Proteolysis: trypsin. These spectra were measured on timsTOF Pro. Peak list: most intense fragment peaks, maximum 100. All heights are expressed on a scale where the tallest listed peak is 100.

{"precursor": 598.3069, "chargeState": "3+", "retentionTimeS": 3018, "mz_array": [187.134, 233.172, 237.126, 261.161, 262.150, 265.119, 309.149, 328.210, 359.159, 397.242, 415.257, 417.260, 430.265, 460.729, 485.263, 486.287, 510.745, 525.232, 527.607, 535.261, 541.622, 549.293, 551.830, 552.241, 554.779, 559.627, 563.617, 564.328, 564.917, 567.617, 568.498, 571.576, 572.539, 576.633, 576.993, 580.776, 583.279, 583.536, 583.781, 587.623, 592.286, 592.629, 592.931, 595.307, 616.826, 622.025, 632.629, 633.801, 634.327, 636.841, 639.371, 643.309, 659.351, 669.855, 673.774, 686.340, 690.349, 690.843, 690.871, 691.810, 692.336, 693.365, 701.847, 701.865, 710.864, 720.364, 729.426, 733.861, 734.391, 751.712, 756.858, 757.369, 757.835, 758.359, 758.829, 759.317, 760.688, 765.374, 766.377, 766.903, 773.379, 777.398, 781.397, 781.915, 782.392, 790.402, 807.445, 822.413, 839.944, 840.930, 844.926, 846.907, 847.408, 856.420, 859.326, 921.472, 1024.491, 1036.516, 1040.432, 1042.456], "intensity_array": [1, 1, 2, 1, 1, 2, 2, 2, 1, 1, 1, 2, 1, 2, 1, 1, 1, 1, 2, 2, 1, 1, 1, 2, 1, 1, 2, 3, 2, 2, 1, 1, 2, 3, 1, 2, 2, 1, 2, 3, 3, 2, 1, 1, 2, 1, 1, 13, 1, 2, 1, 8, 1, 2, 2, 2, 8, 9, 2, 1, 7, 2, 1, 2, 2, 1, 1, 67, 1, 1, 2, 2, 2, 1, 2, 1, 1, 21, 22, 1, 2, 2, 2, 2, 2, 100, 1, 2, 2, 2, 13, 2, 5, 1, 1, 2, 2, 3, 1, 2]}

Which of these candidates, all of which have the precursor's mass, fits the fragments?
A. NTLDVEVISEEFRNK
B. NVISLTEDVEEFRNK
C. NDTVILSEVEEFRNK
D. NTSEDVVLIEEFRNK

Option B. Looking at matched b and y ions, we get 5 for A, 12 for B, 6 for C and 5 for D.

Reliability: 99%
Annotated peaks:
y(3) +RNK	417.26
y(4) +F	564.33
y(5) +E	693.37
y(6) +E	822.41
y(7) +V	921.47
y(8) +D	1036.52
y(9)^2 +E	583.28
y(10)^2 +T	633.80
y(11)^2 +L	690.35
y(12)^2 +S	733.86
y(13)^2 +I	790.40
y(14)^2 +V	839.94
y(13)-18^2	781.40
b(13)-17^2	758.36
parent-17^3	592.63
internal-ISLT	415.26
y(9)^2 M+1	583.78